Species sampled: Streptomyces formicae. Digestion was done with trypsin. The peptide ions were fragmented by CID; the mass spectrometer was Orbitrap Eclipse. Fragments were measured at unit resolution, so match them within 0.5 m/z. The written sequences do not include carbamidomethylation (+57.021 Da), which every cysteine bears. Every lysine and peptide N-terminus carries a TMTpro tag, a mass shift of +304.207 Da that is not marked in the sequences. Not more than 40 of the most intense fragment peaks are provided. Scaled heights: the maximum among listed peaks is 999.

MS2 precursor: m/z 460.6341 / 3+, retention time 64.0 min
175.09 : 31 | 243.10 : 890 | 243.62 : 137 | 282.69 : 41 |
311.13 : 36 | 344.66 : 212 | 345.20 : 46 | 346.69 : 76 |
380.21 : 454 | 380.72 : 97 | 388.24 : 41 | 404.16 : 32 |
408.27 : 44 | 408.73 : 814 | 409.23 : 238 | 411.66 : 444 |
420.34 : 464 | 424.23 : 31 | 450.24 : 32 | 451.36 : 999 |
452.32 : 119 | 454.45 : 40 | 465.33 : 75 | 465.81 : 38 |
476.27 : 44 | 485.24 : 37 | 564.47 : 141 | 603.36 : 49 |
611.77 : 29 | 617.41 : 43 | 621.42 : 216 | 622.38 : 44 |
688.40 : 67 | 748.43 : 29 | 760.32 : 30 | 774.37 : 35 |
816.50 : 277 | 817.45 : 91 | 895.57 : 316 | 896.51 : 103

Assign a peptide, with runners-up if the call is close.
AAGIAAGIK (0.99)

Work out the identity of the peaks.
451.36	y1
564.47	y2
282.69	y2(2+)
621.42	y3
346.69	y4(2+)
617.41	b4
688.40	b5
344.66	b5(2+)
380.21	b6(2+)
816.50	b7
408.73	b7(2+)
465.33	b8(2+)
603.36	y3-18
476.27	a3
452.32	y1+i
622.38	y3+i
817.45	b7+i

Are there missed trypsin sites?
No missed cleavages.